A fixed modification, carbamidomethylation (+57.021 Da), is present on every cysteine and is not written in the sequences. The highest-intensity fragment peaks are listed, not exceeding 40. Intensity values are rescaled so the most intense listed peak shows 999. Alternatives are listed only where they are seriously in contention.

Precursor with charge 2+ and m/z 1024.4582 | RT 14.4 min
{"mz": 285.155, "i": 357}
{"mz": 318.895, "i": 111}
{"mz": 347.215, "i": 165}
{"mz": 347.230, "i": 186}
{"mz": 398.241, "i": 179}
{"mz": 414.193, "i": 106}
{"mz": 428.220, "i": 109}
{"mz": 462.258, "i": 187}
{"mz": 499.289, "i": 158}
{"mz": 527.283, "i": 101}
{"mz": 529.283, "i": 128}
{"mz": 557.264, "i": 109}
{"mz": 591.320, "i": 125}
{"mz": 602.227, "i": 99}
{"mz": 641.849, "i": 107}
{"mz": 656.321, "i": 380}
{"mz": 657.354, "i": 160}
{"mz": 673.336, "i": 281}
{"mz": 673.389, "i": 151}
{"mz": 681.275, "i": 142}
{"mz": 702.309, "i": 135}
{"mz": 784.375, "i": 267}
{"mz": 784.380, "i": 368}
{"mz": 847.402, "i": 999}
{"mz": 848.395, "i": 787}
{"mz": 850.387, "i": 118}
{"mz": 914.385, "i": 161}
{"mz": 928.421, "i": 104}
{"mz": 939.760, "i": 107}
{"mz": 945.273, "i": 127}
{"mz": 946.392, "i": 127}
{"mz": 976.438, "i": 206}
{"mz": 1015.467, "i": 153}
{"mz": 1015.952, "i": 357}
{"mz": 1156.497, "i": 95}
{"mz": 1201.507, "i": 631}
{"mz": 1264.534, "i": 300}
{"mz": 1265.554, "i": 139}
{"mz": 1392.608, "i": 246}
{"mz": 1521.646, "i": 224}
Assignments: y3+ +TVK = 347.23 | y4+ +D = 462.26 | y7+ +PCQ = 847.40 | y8+ +E = 976.44 | y10+ +CQ = 1264.53 | y11+ +Q = 1392.61 | y12+ +E = 1521.65 | b3+ +VGQ = 285.16 | b4+ +L = 398.24 | b5+ +E = 527.28 | b6+ +E = 656.32 | b7+ +Q = 784.38 | b10+ +CQE = 1201.51 | a5+ = 499.29 | precursor-H2O++ = 1015.47 | precursor-NH3++ = 1015.95 | internal PCQDT = 602.23
Candidates:
1. VGQLEEQCQEPCQDTVK, 0.99
Formula: C82H134N24O33S2 | Precursor error: +1.6 ppm | Matched intensity: 57% | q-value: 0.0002 | Order not fixed by the main ion series: V1-Q3, C8-Q9, P11-Q13, T15-K17

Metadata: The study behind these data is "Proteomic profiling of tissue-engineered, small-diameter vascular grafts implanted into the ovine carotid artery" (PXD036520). The sample material stems from Ovis aries. The peptides result from digestion with trypsin. The mass spectrometer used for acquisition was timsTOF Pro.